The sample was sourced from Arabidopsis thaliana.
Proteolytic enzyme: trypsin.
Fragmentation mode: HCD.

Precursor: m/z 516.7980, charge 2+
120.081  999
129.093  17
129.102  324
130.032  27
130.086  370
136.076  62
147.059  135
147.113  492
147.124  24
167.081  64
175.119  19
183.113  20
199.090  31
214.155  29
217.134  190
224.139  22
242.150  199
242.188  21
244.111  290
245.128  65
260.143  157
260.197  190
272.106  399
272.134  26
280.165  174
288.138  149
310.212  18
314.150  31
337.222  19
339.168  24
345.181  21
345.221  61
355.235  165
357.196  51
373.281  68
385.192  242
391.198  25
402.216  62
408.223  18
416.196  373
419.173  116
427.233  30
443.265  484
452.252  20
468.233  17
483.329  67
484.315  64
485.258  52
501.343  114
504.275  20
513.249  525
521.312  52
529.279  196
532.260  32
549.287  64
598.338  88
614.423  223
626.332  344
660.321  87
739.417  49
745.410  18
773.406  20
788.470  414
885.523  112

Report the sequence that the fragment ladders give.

The precursor ion at m/z 516.7980 carries charge 2+, so its neutral mass is 1031.581 Da.

Start at 19.018 (water plus a proton) and follow the y series from the C-terminus:
y1 147.113: +128.095 = K
y2 260.197: +113.084 = L/I
y3 373.281: +113.084 = L/I
y4 501.343: +128.062 = Q
y5 614.423: +113.080 = L/I
y ion 788.470: +174.047 = perhaps S + S
y ion 885.523: +97.053 = P
From the final y ion to the full peptide (MH+): 147.07 = F

b-ion ladder, read starting at the N-terminus, from a single proton (1.007):
b2 245.128: +244.121 = a gap that fits F + P, or L/I + M (order open)
b ion 419.173: +174.045 = perhaps S + S
b ion 532.260: +113.087 = L/I
b ion 660.321: +128.061 = Q
b ion 773.406: +113.085 = L/I
The last b ion falls 241.17 short of MH+ minus water, which corresponds to a gap that fits K + L/I (order open)

From these steps alone: FP[174.045 Da]LQLLK. Read L as L or I.

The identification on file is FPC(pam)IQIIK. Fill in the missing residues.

- C(pam): calculated 174.046, observed 174.045
Total: 1031.584 Da calculated, 1031.581 Da from the precursor.

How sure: probable
Labelled peaks: 120.08: F immonium | 129.10: y1-H2O | 130.09: y1-NH3 | 147.11: y1 | 214.16: IQ-CO internal | 217.13: a2 | 242.15: IQ internal | 242.19: y2-H2O | 244.11: PC(pam)-CO internal | 245.13: b2 | 260.14: C(pam)I-CO internal | 260.20: y2 | 272.11: PC(pam) internal | 288.14: C(pam)I internal | 355.24: IQI internal | 373.28: y3 | 385.19: PC(pam)I internal | 416.20: C(pam)IQ internal | 419.17: b3 | 443.27: y7 2+ | 483.33: y4-H2O | 484.32: y4-NH3 | 501.34: y4 | 513.25: PC(pam)IQ internal | 529.28: C(pam)IQI internal | 532.26: b4 | 614.42: y5 | 626.33: PC(pam)IQI internal | 660.32: b5 | 739.42: PC(pam)IQII internal | 745.41: a6 | 773.41: b6 | 788.47: y6 | 885.52: y7